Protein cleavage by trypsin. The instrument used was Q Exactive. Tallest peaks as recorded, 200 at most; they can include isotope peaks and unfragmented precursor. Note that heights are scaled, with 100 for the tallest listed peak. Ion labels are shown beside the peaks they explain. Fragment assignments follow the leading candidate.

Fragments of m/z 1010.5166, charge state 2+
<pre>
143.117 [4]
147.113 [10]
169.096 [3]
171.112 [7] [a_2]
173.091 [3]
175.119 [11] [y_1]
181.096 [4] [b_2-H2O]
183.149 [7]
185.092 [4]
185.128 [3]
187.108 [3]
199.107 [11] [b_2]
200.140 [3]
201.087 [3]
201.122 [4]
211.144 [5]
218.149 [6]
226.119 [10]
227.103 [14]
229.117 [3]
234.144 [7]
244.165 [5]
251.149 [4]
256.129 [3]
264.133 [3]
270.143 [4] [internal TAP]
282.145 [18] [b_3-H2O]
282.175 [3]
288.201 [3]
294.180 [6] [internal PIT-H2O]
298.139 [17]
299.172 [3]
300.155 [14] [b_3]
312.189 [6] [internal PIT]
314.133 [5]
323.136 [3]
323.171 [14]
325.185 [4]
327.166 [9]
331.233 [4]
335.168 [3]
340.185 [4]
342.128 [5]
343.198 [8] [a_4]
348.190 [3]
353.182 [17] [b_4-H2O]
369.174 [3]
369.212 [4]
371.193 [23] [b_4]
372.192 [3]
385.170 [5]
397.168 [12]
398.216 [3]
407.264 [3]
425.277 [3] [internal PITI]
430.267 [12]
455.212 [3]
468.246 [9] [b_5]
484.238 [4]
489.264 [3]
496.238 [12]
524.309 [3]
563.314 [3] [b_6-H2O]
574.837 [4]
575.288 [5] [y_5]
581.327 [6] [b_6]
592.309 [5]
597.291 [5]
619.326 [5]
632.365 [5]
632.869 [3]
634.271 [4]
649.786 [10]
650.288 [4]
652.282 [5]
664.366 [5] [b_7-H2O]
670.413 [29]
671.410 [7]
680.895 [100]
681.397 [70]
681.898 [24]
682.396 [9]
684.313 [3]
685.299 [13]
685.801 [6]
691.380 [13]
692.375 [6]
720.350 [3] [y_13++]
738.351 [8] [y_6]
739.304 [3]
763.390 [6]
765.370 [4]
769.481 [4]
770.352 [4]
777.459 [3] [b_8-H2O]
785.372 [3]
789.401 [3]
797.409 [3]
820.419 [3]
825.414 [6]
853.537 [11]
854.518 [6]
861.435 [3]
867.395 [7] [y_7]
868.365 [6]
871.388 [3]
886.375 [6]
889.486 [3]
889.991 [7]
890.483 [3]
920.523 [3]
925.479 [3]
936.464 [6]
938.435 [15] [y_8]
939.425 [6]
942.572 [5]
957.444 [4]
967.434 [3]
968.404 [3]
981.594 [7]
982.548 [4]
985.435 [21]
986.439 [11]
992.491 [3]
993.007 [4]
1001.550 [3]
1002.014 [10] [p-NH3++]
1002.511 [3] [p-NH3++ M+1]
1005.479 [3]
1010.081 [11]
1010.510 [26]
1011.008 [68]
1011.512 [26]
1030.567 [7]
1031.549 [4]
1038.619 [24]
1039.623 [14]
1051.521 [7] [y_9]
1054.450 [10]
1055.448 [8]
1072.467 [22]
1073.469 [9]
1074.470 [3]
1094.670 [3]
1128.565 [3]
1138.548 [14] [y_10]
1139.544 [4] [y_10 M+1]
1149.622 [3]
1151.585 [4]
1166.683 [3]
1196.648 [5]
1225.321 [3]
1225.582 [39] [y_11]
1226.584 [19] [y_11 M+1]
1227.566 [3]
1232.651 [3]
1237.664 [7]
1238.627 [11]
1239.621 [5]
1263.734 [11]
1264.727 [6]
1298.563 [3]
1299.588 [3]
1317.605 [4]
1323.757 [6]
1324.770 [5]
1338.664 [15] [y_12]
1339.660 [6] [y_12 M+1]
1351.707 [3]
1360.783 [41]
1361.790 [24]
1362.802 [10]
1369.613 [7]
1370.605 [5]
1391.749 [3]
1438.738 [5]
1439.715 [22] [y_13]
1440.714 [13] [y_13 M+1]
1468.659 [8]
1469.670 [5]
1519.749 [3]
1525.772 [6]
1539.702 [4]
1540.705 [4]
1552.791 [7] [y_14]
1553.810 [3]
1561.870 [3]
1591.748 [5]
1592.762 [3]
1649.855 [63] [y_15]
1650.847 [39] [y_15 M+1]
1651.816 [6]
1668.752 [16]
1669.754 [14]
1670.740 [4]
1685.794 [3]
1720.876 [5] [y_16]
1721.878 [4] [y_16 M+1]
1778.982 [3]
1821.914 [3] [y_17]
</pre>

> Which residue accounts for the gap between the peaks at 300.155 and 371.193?
Observed difference: 71.038. Matching residue: alanine (A). Residue mass: 71.037.

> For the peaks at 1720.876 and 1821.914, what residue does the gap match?
Between the peaks lies a gap of 101.038, matching threonine (T), for which the residue mass is 101.048.

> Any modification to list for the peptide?
No, none.

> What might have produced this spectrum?
PTTAPITISSLAEYSNQAR (99%)

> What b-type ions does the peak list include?
b2, b3, b4, b5 and b6.

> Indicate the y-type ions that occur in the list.
y1, y5, y6, y7, y8, y9, y10, y11, y12, y13, y14, y15, y16 and y17.

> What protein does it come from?
Rho GTPase-activating protein 29 (ARHGAP29, Q52LW3, Homo sapiens), residues 855 to 873.